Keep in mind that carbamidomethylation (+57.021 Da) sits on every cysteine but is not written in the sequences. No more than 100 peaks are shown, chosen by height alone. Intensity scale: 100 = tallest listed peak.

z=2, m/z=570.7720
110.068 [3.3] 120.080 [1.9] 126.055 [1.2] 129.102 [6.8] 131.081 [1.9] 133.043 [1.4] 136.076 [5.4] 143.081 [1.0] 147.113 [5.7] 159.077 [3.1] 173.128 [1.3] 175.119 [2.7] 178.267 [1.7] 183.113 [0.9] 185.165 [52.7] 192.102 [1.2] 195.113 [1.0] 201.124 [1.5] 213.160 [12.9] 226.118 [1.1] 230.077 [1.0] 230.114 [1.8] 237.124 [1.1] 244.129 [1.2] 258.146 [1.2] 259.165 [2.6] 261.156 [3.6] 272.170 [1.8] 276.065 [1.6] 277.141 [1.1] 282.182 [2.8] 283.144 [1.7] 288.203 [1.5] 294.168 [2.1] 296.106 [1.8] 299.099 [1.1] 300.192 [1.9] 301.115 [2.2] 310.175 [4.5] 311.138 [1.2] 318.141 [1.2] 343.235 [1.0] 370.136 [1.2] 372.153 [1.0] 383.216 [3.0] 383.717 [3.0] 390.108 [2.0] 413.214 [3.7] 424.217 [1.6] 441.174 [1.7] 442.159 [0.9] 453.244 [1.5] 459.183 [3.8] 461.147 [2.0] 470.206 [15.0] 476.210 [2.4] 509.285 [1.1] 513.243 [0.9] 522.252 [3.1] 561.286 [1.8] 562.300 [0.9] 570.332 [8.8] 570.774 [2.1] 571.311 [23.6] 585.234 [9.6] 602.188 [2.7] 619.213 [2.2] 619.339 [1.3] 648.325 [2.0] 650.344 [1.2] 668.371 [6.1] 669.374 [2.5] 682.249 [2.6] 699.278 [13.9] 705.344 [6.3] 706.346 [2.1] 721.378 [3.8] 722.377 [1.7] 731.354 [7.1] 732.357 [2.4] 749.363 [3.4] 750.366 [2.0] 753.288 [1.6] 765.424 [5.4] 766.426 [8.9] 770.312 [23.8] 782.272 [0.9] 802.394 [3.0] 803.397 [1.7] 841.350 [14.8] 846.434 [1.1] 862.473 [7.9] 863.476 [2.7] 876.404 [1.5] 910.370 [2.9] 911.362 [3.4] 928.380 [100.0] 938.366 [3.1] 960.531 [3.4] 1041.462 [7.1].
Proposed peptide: VISAANDCYK
Est. probability: 0.99
Mods: only the fixed ones
Calculated mass: 1139.5281 Da
Precursor mass error: +1.2 ppm
Intensity explained: 62%
Bond coverage: 9 of 9
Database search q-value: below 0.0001
Neutral mass: 1139.529 Da
Residues the ladder does not order: none
Peak annotations: 147.11 [y1]; 310.18 [y2]; 470.21 [y3]; 585.23 [y4]; 699.28 [y5]; 770.31 [y6]; 841.35 [y7]; 928.38 [y8]; 1041.46 [y9]; 213.16 [b2]; 300.19 [b3]; 129.10 [y1-H2O]; 682.25 [y5-NH3]; 753.29 [y6-NH3]; 910.37 [y8-H2O]; 911.36 [y8-NH3]; 282.18 [b3-H2O]; 185.17 [a2]; 570.77 [precursor 2+]; 131.08 [internal SA-CO]; 143.08 [internal AA]; 159.08 [internal SA]; 173.13 [internal IS-CO]; 183.11 [internal IS-H2O]; 201.12 [internal IS]; 230.08 [internal ND]; 230.11 [internal SAA]; 276.07 [internal DC]; 301.12 [internal AND]; 372.15 [internal AAND]; 390.11 [internal NDC]; 461.15 [internal ANDC]; 133.04 [imm. C(cam)]; 136.08 [imm. Y]

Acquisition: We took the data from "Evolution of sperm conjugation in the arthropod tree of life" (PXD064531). Sample details: organism: Cuerna striata; material: spermatostyles (pooled from several males); extract: SDS-PAGE gel slice, in-gel tryptic digest; fraction: gel slice 2. Digestion enzyme: trypsin. These spectra were measured on Orbitrap Fusion Lumos.